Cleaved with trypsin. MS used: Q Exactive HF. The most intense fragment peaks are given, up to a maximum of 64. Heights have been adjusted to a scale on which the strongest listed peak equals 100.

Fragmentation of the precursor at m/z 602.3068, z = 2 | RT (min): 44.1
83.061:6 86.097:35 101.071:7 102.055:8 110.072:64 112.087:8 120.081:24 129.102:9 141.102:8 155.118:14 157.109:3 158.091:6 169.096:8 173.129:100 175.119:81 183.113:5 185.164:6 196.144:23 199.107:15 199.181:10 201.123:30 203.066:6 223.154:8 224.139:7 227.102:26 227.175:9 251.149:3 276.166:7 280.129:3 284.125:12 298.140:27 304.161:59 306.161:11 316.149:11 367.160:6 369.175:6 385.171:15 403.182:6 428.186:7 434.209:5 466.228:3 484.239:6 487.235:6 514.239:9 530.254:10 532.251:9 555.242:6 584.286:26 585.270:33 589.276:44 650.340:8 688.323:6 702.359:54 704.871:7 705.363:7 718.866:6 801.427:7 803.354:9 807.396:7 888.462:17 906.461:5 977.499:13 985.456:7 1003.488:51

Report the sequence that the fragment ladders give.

Since the precursor at m/z 602.3068 has charge 2+, its neutral mass is 1202.599 Da.

The y series goes from the C-terminus, and its starting value is water plus a proton (19.018):
y1 175.119: +156.101 = R
y2 306.161: +131.042 = M
y4 532.251: +226.090 = maybe E + P; order not shown
y5 589.276: +57.025 = G
y6 702.359: +113.083 = L/I
y7 801.427: +99.068 = V
y8 888.462: +87.035 = S
y9 1003.488: +115.026 = D
From the last y ion up to MH+: 200.12 = maybe L/I + S, or T + V; order not shown

b fragments, read from the N-terminus, starting with one proton (1.007):
b2 201.123: +200.116 = maybe L/I + S, or T + V; order not shown
b3 316.149: +115.026 = D
b4 403.182: +87.033 = S

These steps get as far as [gap 200.116]DSVLG[gap 226.090]MR, leaving the gaps open. L stands for leucine or isoleucine, which have the same mass.

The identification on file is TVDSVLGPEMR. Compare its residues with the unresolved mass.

TV accounts for the 200.116 gap (calc. 200.116).
PE accounts for the 226.090 gap (calc. 226.095).
The peptide's calculated mass is 1202.597 Da.

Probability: 99%
Identified fragments:
y1	175.119
y2	306.161
y4	532.251
y5	589.276
y6	702.359
y7	801.427
y8	888.462
y9	1003.488
b2	201.123
b3	316.149
b4	403.182
y1-18	157.109
y1-17	158.091
y4-18	514.239
b2-18	183.113
b3-18	298.140
b4-18	385.171
b5-18	484.239
a2	173.129
internal PE-28	199.107
internal DS	203.066
internal PE	227.102
internal GPE	284.125
immonium L/I	86.097
immonium E	102.055
immonium R-17	112.087